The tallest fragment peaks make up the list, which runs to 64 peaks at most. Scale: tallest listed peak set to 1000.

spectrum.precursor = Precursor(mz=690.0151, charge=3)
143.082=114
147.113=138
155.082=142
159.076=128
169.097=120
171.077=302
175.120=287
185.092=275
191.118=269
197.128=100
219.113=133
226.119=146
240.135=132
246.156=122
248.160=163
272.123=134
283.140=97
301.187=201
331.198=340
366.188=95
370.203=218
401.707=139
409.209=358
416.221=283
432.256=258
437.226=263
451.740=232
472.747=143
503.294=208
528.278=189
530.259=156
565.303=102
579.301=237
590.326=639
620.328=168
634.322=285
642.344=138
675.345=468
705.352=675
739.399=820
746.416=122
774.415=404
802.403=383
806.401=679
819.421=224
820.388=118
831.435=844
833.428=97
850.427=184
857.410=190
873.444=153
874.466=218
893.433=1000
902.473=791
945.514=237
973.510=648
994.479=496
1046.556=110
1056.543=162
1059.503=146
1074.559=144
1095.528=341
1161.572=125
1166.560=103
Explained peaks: 175.120 -> y1 +R | 246.156 -> y2 +A | 432.256 -> y4 +SV | 503.294 -> y5 +A | 590.326 -> y6 +S | 705.352 -> y7 +D | 806.401 -> y8 +T | 893.433 -> y9 +S | 994.479 -> y10 +T | 1095.528 -> y11 +T | 1166.560 -> y12 +A | 528.278 -> b4 | 675.345 -> b5 +F | 774.415 -> b6 +V | 831.435 -> b7 +G | 416.221 -> b7²⁺ | 902.473 -> b8 +A | 451.740 -> b8²⁺ | 973.510 -> b9 +A | 1074.559 -> b10 +T | 191.118 -> b3-H2O²⁺ | 1056.543 -> b10-H2O | 579.301 -> b11-H2O²⁺ | 746.416 -> a6 | 945.514 -> a9 | 1046.556 -> a10 | 143.082 -> int AA | 159.076 -> int SA
Candidate: RIEEFVGAATTSTDSASVAR
P(correct): 99%
Modified residues: none | Molecular formula: C86H142N26O33 | Calculated mass: 2067.0233 Da | Mass error: +0.1 ppm | Protein match: Endoribonuclease YbeY (ybeY, Q1D375) | Neutral mass: 2067.023 Da | Residues whose order the peaks leave open: R1-E4, S17-V18

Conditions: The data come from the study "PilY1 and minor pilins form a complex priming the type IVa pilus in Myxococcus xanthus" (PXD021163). The origin of the sample is Myxococcus xanthus DK 1622. The sample: strain: DK1622 derivative. The proteins had been digested by trypsin. Run on Q Exactive.